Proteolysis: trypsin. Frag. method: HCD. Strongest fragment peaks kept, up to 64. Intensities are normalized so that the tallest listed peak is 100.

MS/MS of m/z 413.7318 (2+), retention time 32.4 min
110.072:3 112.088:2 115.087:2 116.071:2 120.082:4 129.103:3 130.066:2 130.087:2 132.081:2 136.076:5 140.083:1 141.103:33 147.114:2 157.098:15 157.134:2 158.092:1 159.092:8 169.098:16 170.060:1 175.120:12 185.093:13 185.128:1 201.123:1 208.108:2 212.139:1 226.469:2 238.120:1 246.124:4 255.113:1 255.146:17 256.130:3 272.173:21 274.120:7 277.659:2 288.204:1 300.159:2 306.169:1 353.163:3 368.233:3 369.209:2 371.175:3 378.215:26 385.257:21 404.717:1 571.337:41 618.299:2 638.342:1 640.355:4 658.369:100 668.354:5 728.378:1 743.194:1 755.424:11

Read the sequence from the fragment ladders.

Precursor m/z 413.7318, charge 2+, neutral mass 825.449 Da.

y series, read from the C-terminus, starting from water plus a proton (19.018):
y1 175.120: +156.102 = R
y2 272.173: +97.053 = P
y3 385.257: +113.084 = L/I
y4 571.337: +186.080 = W
y5 658.369: +87.032 = S
y6 755.424: +97.055 = P
Remainder from the last y ion to MH+: 71.03 = A

We read the b series from the N-terminus, starting from a proton (1.007):
b2 169.098: +168.091 = a gap that could be A + P
b3 256.130: +87.032 = S

The matched peptide reads APSWLPR and has a calculated mass of 825.450 Da. The ladders do not distinguish L from I.

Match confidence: confident, 99%
Peak assignments: y5 (658.37) | y4 (571.34) | a2 (141.10) | y6^2 (378.22) | y3 (385.26) | y2 (272.17) | y2-NH3 (255.15) | b2 (169.10) | int(PS-CO) (157.10) | int(PS) (185.09) | y1 (175.12) | y6 (755.42) | W immonium (159.09) | int(SW) (274.12) | int(SW-CO) (246.12) | y5-H2O (640.36) | int(PSW-H2O) (353.16) | y3-NH3 (368.23) | int(PSW) (371.18) | b3 (256.13) | y4-NH3^2 (277.66) | y6-H2O^2 (369.21) | R-NH3 immonium (112.09) | b3-H2O (238.12) | y1-NH3 (158.09)